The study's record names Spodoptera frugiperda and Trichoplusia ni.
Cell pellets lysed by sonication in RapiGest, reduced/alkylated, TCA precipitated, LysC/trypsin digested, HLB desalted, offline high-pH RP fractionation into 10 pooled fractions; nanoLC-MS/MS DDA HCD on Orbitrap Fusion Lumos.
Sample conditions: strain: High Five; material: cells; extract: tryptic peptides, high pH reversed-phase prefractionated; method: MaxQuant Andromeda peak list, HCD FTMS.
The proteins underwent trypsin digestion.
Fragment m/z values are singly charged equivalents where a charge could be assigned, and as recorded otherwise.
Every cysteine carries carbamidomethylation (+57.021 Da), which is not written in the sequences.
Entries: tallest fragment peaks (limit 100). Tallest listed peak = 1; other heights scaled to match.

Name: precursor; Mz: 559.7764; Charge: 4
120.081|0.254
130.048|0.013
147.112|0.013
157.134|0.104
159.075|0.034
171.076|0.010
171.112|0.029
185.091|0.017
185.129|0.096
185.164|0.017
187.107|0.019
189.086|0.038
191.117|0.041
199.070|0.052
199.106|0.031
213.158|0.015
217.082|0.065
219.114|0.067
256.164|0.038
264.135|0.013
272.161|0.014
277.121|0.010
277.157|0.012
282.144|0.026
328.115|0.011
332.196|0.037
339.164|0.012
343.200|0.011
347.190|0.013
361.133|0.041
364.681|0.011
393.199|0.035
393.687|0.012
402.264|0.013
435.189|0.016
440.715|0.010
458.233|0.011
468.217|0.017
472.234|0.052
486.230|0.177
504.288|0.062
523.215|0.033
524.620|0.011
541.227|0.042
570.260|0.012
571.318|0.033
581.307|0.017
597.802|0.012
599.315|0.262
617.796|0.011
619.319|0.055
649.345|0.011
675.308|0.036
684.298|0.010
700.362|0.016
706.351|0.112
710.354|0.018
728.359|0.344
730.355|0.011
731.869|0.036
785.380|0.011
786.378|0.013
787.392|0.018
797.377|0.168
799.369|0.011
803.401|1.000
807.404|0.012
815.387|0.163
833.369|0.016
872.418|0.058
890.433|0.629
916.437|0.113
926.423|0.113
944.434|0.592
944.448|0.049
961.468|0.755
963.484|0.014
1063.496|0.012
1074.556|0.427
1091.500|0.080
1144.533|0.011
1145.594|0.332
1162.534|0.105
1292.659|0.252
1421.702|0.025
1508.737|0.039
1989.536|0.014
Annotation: 120.081: Imm-F, 147.112: y1, 157.134: int. AI-CO, 159.075: int. AS, 185.091: int. SP, 185.129: int. AI, 189.086: int. ES-CO, 191.117: int. FA-CO, 199.070: int. ES-H2O, 217.082: int. ES, 219.114: int. FA, 256.164: int. AIA, 272.161: int. IAS, 277.121: int. EF, 332.196: int. FAI, 343.200: int. AIAS, 364.681: b6^2, 393.199: y7-H2O^2, 393.687: y7-NH3^2, 435.189: int. SEFA, 458.233: a4, 468.217: b4-H2O, 472.234: y9-H2O^2, 486.230: b4, 504.288: y4, 571.318: a5, 581.307: b5-H2O, 599.315: b5, 619.319: y5, 700.362: a6, 706.351: y6, 710.354: b6-H2O, 728.359: b6, 786.378: y7-NH3, 787.392: a7, 797.377: b7-H2O, 803.401: y7, 815.387: b7, 872.418: y8-H2O, 890.433: y8, 916.437: a8, 926.423: b8-H2O, 944.434: b8, 944.448: y9-NH3, 961.468: y9, 1074.556: y10, 1091.500: b9, 1144.533: b10-H2O, 1145.594: y11, 1162.534: b10, 1292.659: y12, 1421.702: y13, 1508.737: y14
Match: EREAIESEFAIASPSDSNRK (0.99)
PTMs: none
Formula: C93H150N28O36
Monoisotopic mass: 2235.0768 Da
Explained intensity: 92%
Bonds covered: 14 of 19
Neutral mass: 2235.076 Da